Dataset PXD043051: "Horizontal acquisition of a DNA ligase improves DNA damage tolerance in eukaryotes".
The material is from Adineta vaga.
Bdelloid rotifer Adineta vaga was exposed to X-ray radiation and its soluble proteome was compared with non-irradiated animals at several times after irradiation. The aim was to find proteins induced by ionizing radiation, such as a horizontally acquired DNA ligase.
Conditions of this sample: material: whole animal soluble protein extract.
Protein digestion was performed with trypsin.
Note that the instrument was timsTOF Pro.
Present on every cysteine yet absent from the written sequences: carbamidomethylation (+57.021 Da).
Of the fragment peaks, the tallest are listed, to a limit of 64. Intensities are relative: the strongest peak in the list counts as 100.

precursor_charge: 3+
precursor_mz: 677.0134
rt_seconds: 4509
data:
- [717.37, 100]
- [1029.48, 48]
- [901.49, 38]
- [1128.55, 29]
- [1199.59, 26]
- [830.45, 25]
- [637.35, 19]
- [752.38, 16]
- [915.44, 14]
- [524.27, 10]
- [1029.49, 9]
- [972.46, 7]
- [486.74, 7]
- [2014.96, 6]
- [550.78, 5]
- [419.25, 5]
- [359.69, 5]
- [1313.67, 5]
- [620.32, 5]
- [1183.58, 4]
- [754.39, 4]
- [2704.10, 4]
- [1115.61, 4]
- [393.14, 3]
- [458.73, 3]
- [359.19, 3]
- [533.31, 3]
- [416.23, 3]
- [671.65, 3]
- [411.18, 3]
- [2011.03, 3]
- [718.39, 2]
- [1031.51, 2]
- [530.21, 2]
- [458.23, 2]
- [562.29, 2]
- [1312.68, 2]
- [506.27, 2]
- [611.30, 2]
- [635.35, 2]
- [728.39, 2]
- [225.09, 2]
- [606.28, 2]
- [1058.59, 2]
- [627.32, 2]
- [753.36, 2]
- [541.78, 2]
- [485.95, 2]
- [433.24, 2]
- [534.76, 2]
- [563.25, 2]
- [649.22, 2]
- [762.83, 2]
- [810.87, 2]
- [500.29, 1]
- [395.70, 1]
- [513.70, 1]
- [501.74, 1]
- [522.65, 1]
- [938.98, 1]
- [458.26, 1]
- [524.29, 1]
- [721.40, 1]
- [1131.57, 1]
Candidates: {"HCILIDYGGVAIPNSPFR": "very high"}
PTMs: only the fixed ones
Explained intensity: 77%
Backbone bonds with an ion: 13 of 17
Neutral mass: 2028.018 Da
Residues the ladder does not order: H1-I3, P16-R18
Annotated peaks: {"419.25": "y3", "506.27": "y4", "620.32": "y5", "717.37": "y6", "359.19": "y6 2+", "830.45": "y7", "901.49": "y8", "411.18": "b3", "524.27": "b4", "637.35": "b5", "752.38": "b6", "915.44": "b7", "458.23": "b7 2+", "972.46": "b8", "486.74": "b8 2+", "1029.48": "b9", "1128.55": "b10", "1199.59": "b11", "1312.68": "b12", "393.14": "DYGG internal", "500.29": "CILI internal"}